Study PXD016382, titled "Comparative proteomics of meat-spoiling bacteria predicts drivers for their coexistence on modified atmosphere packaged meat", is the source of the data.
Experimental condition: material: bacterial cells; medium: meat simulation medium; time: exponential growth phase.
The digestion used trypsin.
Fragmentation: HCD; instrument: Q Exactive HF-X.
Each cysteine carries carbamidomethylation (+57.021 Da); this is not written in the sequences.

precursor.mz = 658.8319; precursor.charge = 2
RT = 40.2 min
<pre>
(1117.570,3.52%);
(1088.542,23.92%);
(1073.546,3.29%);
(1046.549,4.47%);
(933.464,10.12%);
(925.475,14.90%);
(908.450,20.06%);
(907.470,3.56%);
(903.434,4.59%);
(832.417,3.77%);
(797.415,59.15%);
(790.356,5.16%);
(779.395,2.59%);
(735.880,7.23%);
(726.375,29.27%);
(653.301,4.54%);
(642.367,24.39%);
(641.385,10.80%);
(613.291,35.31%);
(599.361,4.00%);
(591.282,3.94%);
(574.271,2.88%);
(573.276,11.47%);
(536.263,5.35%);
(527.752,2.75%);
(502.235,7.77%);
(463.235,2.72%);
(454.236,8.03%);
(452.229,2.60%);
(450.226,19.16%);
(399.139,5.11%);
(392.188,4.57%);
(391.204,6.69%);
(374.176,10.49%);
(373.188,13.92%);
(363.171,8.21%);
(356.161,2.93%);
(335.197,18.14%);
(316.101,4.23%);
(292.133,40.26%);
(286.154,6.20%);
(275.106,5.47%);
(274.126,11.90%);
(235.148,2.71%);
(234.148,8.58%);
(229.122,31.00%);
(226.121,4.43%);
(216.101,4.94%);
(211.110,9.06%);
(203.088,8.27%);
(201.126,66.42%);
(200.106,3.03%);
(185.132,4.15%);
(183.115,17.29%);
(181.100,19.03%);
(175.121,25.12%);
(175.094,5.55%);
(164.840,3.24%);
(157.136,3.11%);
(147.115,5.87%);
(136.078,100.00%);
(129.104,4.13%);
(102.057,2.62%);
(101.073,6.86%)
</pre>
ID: EVYQALYDTSK - 99%
PTMs: none
Formula: C59H89N13O21
Calculated monoisotopic mass: 1315.6296 Da
Bonds covered: 9 of 10
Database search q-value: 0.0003
Measured neutral mass: 1315.649 Da
Order not fixed by the main ion series: E1-V2
Matched peaks:
<pre>
(1117.570,3.52%) "none";
(1088.542,23.92%) "y9";
(1073.546,3.29%) "none";
(1046.549,4.47%) "none";
(933.464,10.12%) "none";
(925.475,14.90%) "y8";
(908.450,20.06%) "y8-NH3";
(907.470,3.56%) "y8-H2O";
(903.434,4.59%) "none";
(832.417,3.77%) "none";
(797.415,59.15%) "y7";
(790.356,5.16%) "none";
(779.395,2.59%) "none";
(735.880,7.23%) "none";
(726.375,29.27%) "y6";
(653.301,4.54%) "none";
(642.367,24.39%) "none";
(641.385,10.80%) "none";
(613.291,35.31%) "y5";
(599.361,4.00%) "none";
(591.282,3.94%) "b5";
(574.271,2.88%) "none";
(573.276,11.47%) "b5-H2O";
(536.263,5.35%) "y9-NH3++";
(527.752,2.75%) "none";
(502.235,7.77%) "b4-H2O";
(463.235,2.72%) "none";
(454.236,8.03%) "y8-H2O++";
(452.229,2.60%) "none";
(450.226,19.16%) "y4";
(399.139,5.11%) "none";
(392.188,4.57%) "b3";
(391.204,6.69%) "int(VYQ)";
(374.176,10.49%) "b3-H2O";
(373.188,13.92%) "none";
(363.171,8.21%) "int(YQA)";
(356.161,2.93%) "none";
(335.197,18.14%) "y3";
(316.101,4.23%) "none";
(292.133,40.26%) "int(YQ)";
(286.154,6.20%) "none";
(275.106,5.47%) "none";
(274.126,11.90%) "none";
(235.148,2.71%) "none";
(234.148,8.58%) "y2";
(229.122,31.00%) "b2";
(226.121,4.43%) "none";
(216.101,4.94%) "none";
(211.110,9.06%) "b2-H2O";
(203.088,8.27%) "none";
(201.126,66.42%) "a2";
(200.106,3.03%) "int(QA)";
(185.132,4.15%) "int(AL)";
(183.115,17.29%) "none";
(181.100,19.03%) "none";
(175.121,25.12%) "none";
(175.094,5.55%) "none";
(164.840,3.24%) "none";
(157.136,3.11%) "int(AL-CO)";
(147.115,5.87%) "y1";
(136.078,100.00%) "Imm-Y";
(129.104,4.13%) "y1-H2O";
(102.057,2.62%) "a1";
(101.073,6.86%) "Imm-Q"
</pre>